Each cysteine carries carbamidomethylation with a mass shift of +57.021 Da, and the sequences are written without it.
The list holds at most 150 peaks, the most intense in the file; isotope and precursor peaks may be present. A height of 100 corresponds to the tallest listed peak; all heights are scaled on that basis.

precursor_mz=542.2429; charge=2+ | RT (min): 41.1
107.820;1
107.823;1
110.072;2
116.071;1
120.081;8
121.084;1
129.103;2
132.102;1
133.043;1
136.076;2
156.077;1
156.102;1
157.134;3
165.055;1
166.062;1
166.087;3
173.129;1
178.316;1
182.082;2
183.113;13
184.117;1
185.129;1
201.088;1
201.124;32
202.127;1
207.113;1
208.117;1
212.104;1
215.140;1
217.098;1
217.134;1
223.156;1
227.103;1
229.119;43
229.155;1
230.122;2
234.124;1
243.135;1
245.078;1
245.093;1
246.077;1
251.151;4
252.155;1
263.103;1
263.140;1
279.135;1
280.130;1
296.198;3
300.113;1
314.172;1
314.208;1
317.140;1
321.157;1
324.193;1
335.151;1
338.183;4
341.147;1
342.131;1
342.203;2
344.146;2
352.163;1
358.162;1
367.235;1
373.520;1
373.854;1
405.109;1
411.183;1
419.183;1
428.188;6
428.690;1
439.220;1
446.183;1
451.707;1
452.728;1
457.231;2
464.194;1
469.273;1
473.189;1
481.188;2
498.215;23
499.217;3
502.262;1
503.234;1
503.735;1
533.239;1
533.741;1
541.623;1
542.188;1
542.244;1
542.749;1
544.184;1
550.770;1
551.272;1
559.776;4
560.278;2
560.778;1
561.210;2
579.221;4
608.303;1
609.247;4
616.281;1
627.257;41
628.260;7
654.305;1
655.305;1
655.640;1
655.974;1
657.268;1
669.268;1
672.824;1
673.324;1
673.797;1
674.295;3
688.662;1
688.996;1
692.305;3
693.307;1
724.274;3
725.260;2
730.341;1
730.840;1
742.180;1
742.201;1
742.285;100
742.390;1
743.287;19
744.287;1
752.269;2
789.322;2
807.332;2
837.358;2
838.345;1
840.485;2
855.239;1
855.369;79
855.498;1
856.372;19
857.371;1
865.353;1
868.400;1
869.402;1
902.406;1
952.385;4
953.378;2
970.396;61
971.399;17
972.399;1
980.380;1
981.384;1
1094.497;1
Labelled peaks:
| m/z | ion |
|---|---|
| 133.043 | imm(C(cam)) |
| 136.076 | imm(Y) |
| 182.082 | y1 |
| 201.124 | a2 |
| 202.127 | a2 isotope |
| 229.119 | b2 |
| 230.122 | b2 isotope |
| 245.078 | int DE |
| 314.208 | a3 |
| 317.140 | int CR |
| 321.157 | y2-NH3 |
| 324.193 | b3-H2O |
| 338.183 | y2 |
| 342.203 | b3 |
| 344.146 | int DID |
| 358.162 | int IDE |
| 405.109 | int DEC |
| 419.183 | y6-H2O++ |
| 428.188 | y6++ |
| 428.690 | y6++ isotope |
| 439.220 | b4-H2O |
| 446.183 | int ECR |
| 451.707 | b7++ |
| 457.231 | b4 |
| 473.189 | int DIDE |
| 481.188 | y3-NH3 |
| 498.215 | y3 |
| 499.217 | y3 isotope |
| 533.239 | prec-H2O++ |
| 533.741 | prec-H2O++ isotope |
| 542.244 | prec++ |
| 542.749 | prec++ isotope |
| 561.210 | int DECR |
| 609.247 | y4-H2O |
| 627.257 | y4 |
| 628.260 | y4 isotope |
| 724.274 | y5-H2O |
| 725.260 | y5-NH3 |
| 742.285 | y5 |
| 743.287 | y5 isotope |
| 744.287 | y5 2nd isotope |
| 837.358 | y6-H2O |
| 838.345 | y6-NH3 |
| 855.369 | y6 |
| 856.372 | y6 isotope |
| 857.371 | y6 2nd isotope |
| 902.406 | b7 |
| 952.385 | y7-H2O |
| 970.396 | y7 |
| 971.399 | y7 isotope |
| 972.399 | y7 2nd isotope |
Suggested sequence: LDIDECRY - 0.99
Molecular formula: C45H70N12O17S; Error: +0.9 ppm; Intensity explained: 81%; Bonds covered: 7 of 7; Protein match: Fibulin-5 (FBLN5, Q9UBX5); Precursor neutral mass: 1082.471 Da

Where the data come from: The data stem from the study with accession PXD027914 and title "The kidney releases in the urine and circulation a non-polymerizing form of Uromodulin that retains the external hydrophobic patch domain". The sample was prepared from Homo sapiens. Sample details: method: Orbitrap Fusion Lumos, chymotrypsin digest, EThcD. Digestion of the proteins employed chymotrypsin. Fragmentation = HCD.